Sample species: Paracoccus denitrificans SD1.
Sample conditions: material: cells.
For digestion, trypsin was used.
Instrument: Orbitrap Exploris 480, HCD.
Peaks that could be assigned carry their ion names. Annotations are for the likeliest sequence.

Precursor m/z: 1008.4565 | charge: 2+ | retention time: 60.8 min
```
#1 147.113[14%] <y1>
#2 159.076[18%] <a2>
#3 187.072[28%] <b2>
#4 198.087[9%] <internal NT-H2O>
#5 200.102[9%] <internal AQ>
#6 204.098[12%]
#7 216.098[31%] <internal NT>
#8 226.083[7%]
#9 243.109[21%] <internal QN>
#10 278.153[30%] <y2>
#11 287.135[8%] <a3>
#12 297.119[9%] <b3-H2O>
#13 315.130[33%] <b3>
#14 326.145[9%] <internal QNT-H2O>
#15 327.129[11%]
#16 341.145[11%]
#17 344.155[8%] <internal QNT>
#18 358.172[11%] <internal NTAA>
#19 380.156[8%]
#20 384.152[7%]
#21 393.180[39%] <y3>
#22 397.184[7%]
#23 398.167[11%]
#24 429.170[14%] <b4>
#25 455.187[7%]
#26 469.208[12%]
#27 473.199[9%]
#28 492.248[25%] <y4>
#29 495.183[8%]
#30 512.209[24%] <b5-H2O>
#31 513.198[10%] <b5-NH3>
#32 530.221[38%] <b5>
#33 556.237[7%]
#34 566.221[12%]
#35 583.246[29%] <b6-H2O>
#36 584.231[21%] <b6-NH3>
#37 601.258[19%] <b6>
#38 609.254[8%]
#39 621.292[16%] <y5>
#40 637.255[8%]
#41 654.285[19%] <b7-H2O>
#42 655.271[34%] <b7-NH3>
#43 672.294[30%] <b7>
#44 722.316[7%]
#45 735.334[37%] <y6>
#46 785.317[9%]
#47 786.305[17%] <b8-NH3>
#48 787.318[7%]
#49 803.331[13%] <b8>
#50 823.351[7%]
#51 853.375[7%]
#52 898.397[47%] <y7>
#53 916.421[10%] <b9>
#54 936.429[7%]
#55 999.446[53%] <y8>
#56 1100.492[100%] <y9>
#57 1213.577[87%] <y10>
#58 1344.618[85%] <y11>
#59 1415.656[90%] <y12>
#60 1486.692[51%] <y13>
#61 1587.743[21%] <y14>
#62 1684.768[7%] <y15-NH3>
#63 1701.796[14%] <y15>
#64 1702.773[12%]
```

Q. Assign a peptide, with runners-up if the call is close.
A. DAQNTAAMLTTYNEVDMK
Assignment confidence: secure

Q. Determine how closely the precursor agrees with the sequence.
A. Calculation gives m/z 1008.4561, hence an error of +0.4 ppm.

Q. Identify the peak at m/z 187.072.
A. m/z 187.072 is due to b2, that is, the first 2 residues (DA), charge 1+.

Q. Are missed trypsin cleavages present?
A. No site was missed.